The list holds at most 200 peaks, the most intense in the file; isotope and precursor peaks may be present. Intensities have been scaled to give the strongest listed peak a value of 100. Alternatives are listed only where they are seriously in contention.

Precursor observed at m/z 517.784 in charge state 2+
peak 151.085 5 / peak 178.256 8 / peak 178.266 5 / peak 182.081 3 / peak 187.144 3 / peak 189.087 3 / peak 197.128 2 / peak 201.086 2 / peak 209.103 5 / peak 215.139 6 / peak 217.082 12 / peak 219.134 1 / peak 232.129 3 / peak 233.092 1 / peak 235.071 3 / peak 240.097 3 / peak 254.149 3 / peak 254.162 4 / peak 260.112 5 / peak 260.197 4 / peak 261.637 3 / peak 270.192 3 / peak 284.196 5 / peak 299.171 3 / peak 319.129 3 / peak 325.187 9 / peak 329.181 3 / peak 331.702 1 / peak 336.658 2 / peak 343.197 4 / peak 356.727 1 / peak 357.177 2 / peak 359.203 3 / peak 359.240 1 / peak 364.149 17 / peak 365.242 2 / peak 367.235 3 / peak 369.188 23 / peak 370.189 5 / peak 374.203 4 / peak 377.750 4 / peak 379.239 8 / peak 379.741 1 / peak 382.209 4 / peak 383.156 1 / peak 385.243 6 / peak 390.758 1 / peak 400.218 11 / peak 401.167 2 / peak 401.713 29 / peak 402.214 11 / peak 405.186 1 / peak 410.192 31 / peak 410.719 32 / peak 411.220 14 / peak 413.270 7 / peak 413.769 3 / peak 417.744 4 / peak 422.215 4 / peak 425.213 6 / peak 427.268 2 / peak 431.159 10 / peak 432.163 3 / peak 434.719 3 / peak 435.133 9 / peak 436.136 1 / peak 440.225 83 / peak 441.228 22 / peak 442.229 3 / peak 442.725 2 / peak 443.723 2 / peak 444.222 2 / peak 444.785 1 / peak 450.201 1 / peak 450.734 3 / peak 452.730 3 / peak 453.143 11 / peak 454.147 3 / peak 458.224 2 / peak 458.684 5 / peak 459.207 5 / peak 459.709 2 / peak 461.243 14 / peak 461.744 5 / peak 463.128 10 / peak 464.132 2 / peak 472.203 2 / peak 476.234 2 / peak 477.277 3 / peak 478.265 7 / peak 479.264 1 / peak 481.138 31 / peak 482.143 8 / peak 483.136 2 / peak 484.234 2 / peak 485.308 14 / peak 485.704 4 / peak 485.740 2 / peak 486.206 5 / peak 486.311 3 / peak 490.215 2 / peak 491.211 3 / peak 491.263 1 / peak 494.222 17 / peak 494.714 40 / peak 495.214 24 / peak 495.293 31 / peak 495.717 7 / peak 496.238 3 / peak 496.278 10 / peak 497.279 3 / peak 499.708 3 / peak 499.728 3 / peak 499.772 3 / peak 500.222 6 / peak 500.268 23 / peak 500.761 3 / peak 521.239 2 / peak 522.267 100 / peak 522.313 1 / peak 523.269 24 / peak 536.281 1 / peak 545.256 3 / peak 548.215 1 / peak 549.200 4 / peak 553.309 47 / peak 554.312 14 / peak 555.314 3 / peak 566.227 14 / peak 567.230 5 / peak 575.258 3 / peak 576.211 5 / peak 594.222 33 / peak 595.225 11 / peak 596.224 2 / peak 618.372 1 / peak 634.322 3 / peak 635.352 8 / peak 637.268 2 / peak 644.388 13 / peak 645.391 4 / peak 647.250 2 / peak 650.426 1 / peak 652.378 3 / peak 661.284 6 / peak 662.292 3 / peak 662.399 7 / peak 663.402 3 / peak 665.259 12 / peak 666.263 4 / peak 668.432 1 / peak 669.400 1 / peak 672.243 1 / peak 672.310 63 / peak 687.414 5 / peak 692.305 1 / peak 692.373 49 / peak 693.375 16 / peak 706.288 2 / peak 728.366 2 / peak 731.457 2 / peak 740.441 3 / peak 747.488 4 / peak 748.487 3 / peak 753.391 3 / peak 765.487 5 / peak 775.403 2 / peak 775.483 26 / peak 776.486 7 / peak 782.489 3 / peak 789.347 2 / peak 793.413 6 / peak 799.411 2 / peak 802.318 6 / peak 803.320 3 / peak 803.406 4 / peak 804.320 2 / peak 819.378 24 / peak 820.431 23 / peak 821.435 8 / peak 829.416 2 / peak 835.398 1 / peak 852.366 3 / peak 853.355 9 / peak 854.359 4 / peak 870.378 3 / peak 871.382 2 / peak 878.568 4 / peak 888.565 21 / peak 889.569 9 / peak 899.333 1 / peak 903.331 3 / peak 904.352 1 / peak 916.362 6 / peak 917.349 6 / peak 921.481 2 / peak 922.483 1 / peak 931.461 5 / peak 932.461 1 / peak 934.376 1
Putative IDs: {"ITQGIPRSY": "high, 99%"}
Mods: none
Molecular formula: C46H75N13O14
Monoisotopic mass: 1033.5556 Da
Share of listed intensity explained: 28%
Cleavages seen: 7 of 8
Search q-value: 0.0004
Precursor neutral mass: 1033.553 Da
Order not shown by the fragments: R7-S8
Annotation: 182.081 [y1], 187.144 [a2], 197.128 [b2-H2O], 215.139 [b2], 261.637 [y4^2], 299.171 [QGI internal], 325.187 [b3-H2O], 343.197 [b3], 382.209 [b4-H2O], 400.218 [b4], 401.713 [y7-H2O^2], 402.214 [y7-H2O^2+i], 410.719 [y7^2], 411.220 [y7^2+i], 425.213 [y3], 452.730 [y8-NH3^2], 461.243 [y8^2], 461.744 [y8^2+i], 495.293 [b5-H2O], 496.278 [b5-NH3], 497.279 [b5-NH3+i], 522.267 [y4], 523.269 [y4+i], 635.352 [y5], 692.373 [y6], 693.375 [y6+i], 803.406 [y7-NH3], 820.431 [y7], 821.435 [y7+i], 921.481 [y8], 922.483 [y8+i]
Another precursor seems to contribute: SEFPGAQHY (2+), giving 217.082 [b2], 364.149 [b3], 575.258 [y5], 672.310 [y6], 819.378 [y7]

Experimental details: Derived from Homo sapiens. Experimental condition: material: brain tumor tissue; clinical group: medulloblastoma; extract: HLA class I immunoprecipitation (W6/32). Undigested sample; no protease applied. Instrument used: Orbitrap Fusion Lumos. Fragmentation used: CID.